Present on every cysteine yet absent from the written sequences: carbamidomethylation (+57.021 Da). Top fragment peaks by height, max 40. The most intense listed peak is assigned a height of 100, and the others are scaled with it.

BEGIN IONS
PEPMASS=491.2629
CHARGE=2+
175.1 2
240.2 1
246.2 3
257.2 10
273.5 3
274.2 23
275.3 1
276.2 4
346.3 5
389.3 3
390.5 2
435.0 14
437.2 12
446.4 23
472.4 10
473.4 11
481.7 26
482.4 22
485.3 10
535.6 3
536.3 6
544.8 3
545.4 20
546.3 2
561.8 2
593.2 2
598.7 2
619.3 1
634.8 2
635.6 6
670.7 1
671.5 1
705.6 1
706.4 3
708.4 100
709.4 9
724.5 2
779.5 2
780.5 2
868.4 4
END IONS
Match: LCYVGITR (very strong)
Formula: C43H72N12O12S
Theoretical neutral mass: 980.5113 Da
Mass error: -0.1 ppm
Matched intensity: 73%
Measured neutral mass: 980.511 Da
Assignments: y1 = 175.1, a2 = 246.2, b2-NH3 = 257.2, y5^2+ = 273.5, b2 = 274.2, y2 = 276.2, y3 = 389.3, y7^2+ = 435.0, b3 = 437.2, y4 = 446.4, precursor-H2O^2+ = 482.4, b4 = 536.3, y5 = 545.4, y5 13C = 546.3, b6 = 706.4, y6 = 708.4, y6 13C = 709.4, y7 = 868.4

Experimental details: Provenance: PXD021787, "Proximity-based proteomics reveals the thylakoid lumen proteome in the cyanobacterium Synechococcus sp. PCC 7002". Organisms in this study: Synechococcus sp. and Picosynechococcus sp. PCC 7002. The sample: strain: PCC 7002; material: cells; medium: A+ medium, 37 °C, continuous light; treatment: biotin-phenol 2.5 mM 30 min then H2O2 10 mM 1 min (APEX2 labelling); extract: streptavidin enrichment of biotinylated proteins, on-bead trypsin digest. Digestion enzyme: trypsin. The data come from Q Exactive HF-X. Fragment masses are of low resolution, good to about 0.5 m/z.